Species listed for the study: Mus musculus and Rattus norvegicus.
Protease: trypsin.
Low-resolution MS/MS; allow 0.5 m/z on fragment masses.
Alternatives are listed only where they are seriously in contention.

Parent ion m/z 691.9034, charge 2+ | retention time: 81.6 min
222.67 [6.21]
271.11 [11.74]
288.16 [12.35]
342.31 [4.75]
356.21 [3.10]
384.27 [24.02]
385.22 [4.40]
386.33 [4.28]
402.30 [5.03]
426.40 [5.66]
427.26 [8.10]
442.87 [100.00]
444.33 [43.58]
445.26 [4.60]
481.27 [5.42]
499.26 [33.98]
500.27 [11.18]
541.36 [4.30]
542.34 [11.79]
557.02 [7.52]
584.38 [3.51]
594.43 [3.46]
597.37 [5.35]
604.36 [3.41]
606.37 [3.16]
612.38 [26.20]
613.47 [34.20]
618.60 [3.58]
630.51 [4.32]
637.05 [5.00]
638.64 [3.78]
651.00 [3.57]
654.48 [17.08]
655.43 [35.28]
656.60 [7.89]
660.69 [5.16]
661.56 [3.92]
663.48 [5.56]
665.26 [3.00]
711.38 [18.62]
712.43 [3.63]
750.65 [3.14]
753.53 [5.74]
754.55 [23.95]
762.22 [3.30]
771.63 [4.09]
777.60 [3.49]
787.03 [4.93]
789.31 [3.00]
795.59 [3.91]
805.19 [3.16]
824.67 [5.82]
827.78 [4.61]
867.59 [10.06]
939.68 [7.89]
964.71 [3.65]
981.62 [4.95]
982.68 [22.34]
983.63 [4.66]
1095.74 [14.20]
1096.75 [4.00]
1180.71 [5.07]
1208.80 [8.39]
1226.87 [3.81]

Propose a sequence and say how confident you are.
[+27.9949]-EIIDLVLDRIR
Assignment confidence: very likely

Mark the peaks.
b2: 271.11
y2: 288.16
a3: 356.21
b3: 384.27
b3 13C: 385.22
y3-H2O: 426.40
y3-NH3: 427.26
y7 2+: 442.87
y3: 444.33
y3 13C: 445.26
b4-H2O: 481.27
b4: 499.26
b4 13C: 500.27
y4-H2O: 541.36
y4-NH3: 542.34
y9 2+: 557.02
a5: 584.38
b5-H2O: 594.43
b5: 612.38
y10 2+: 613.47
y5-H2O: 654.48
y5-NH3: 655.43
y5-NH3 13C: 656.60
b6: 711.38
b6 13C: 712.43
y6-H2O: 753.53
y6-NH3: 754.55
y6: 771.63
b7: 824.67
y7-NH3: 867.59
b8: 939.68
y8-H2O: 981.62
y8-NH3: 982.68
y8-NH3 13C: 983.63
b9: 1095.74
b9 13C: 1096.75
a10: 1180.71
b10: 1208.80

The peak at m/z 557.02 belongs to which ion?
The peak at m/z 557.02 is y9 2+: the last 9 residues (IDLVLDRIR), charge 2+.

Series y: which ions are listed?
y2, y3, y6, y7, y9 and y10.

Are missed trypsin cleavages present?
It contains 1, located after R9.

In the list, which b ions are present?
b2, b3, b4, b5, b6, b7, b8, b9 and b10.